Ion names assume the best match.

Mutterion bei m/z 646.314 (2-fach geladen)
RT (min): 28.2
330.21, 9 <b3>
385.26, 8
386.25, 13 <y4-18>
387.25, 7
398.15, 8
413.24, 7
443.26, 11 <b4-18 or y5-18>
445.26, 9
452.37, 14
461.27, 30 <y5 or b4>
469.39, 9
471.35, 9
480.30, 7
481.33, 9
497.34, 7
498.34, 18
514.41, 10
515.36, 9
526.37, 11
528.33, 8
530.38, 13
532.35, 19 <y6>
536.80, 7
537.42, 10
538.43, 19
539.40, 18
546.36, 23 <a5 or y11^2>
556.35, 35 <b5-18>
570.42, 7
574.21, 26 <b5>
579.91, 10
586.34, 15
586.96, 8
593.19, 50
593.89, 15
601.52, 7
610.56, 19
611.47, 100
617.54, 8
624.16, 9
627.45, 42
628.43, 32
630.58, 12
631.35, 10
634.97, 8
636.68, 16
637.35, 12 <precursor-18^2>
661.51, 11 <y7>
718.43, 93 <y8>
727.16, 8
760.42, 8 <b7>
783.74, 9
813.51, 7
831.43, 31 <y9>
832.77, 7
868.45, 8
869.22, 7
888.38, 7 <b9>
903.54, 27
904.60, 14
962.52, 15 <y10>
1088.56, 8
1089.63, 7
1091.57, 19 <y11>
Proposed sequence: SIEMIGEAGGAEK (high)
PTMs: none | Share of listed intensity explained: 35% | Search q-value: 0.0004 | Protein match: Uncharacterized ABC transporter substrate-binding lipoprotein YvrC (yvrC, O34805) | Taxon: Bacillus subtilis | Measured neutral mass: 1290.613 Da | Order taken from the database: S1-I2, A8-G9, G10-K13

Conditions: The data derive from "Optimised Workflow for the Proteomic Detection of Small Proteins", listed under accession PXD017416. This sample is of Bacillus subtilis subsp. subtilis str. 168 origin. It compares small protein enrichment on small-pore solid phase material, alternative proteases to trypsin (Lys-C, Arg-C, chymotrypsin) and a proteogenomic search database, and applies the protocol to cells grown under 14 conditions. Protease: trypsin. Precursor fragmentation: CID. Fragment masses are of low resolution, good to about 0.5 m/z.